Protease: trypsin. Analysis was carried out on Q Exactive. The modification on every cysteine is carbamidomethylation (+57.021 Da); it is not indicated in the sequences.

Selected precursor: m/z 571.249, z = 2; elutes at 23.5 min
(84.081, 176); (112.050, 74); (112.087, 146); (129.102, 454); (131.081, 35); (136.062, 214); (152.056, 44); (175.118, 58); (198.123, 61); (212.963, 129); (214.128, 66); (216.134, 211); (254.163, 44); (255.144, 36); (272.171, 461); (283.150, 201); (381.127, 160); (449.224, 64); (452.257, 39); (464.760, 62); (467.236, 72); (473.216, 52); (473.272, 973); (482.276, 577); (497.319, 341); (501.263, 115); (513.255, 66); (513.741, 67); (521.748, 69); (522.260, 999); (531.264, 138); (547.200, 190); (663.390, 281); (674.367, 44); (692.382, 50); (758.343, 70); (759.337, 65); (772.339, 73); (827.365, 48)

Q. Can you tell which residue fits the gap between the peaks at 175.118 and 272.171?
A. It works out to 97.053, which fits proline (P) (residue mass 97.053).

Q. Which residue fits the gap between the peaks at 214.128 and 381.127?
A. The match is serine (S) with phosphorylation: gap 166.999, residue mass 166.998.

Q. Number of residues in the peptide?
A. Its length is 9 residues.

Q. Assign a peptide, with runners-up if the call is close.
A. GRS(+79.97)PS(+79.97)PKPR
Reliability: high, 99%

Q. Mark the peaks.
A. y1+ 175.118, y2+ 272.171, y4+ 497.319, b2+ 214.128, b3+ 381.127, y2-H2O+ 254.163, y2-NH3+ 255.144, y6-H3PO4+ 663.390, b3-H3PO4+ 283.150, b5-H3PO4+ 547.200, b7-H3PO4+ 772.339, p-H3PO4++ 522.260, K-NH3 immonium 84.081, R-NH3 immonium 112.087

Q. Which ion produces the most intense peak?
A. mz=522.260; ion=p-H3PO4++; description=the whole peptide after loss of phosphoric acid